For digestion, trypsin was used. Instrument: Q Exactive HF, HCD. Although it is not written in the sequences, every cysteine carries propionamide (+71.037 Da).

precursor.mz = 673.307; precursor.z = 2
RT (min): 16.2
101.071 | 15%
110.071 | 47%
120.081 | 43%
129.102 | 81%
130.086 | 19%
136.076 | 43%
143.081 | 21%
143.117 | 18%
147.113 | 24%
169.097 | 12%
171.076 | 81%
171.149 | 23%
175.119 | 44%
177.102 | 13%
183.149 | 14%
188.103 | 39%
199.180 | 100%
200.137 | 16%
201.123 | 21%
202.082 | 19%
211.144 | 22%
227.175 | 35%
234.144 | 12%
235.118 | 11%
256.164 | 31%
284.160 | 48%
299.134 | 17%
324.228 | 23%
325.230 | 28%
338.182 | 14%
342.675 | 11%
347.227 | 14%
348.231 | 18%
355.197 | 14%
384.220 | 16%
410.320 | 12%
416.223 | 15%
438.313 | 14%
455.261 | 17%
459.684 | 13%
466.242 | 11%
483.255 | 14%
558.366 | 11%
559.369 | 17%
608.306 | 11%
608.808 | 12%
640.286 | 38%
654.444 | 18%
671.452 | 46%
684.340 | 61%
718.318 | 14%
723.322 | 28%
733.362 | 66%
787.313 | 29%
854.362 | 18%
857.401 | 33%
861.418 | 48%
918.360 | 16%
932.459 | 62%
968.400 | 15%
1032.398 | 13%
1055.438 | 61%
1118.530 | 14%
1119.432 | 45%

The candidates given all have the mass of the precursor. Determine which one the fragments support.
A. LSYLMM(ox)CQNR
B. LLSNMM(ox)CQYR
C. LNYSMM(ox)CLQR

The peptide is LLSNMM(ox)CQYR (B). The counts of b and y ions that match are 3 for A, 10 for B and 1 for C.

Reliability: 0.90
Close rivals: LLSNM(ox)MCQYR 0.05
Peak annotations (best match):
- a2+, 199.180
- y8-CH4SO+, 1055.438
- y8+, 1119.432
- y1+, 175.119
- immonium Y, 136.076
- y4+, 640.286
- b2+, 227.175
- y5+, 787.313
- y5-CH4SO+, 723.322
- y6-CH4SO+, 854.362
- y6+, 918.360
- immonium Q, 101.071
- y7-CH4SO+, 968.400
- y2+, 338.182
- y7+, 1032.398
- y6++, 459.684
- y3+, 466.242